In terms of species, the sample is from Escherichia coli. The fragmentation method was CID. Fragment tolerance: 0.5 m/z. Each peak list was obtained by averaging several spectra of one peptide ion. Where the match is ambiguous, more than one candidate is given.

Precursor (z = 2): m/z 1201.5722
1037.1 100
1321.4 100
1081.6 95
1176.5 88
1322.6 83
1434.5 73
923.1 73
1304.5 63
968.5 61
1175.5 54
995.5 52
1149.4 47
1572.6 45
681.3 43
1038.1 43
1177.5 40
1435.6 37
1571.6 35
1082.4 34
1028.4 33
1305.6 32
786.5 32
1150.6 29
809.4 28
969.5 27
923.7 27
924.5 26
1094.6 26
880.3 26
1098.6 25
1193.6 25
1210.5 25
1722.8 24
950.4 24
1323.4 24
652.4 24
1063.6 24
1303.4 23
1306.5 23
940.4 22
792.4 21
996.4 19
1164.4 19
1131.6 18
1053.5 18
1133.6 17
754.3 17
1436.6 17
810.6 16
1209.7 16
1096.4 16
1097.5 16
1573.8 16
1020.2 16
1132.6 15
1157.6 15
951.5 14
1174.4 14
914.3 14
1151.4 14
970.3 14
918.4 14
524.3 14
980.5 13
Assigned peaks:
1037.1 → y_18^2+
1321.4 → y_11
1081.6 → b_10
1322.6 → y_11 iso1
1434.5 → y_12
923.1 → y_16^2+
968.5 → b_9
995.5 → y_8
681.3 → y_6
1435.6 → y_12 iso1
1571.6 → y_13
1082.4 → b_10 iso1
786.5 → y_13^2+
809.4 → y_7
969.5 → b_9 iso1
1094.6 → y_19^2+
1193.6 → y_10
950.4 → b_9-18
1063.6 → b_10-18
940.4 → a_9
792.4 → y_7-17
996.4 → y_8 iso1
1053.5 → a_10
810.6 → y_7 iso1
1209.7 → b_11
1096.4 → y_9
951.5 → b_9-18 iso1
980.5 → y_17^2+
Best hit: TIDLDSGEHLQPTWQGYGQTR
Estimated confidence: 0.99
Modifications: none
Chemical formula: C104H156N30O36
Explained intensity: 54%
From protein: Glutathione S-transferase YfcF (yfcF, P77544)
Location: 37-57
Taxon: Escherichia coli
Residues whose order the peaks leave open: T1-I2, S6-E8, G16-R21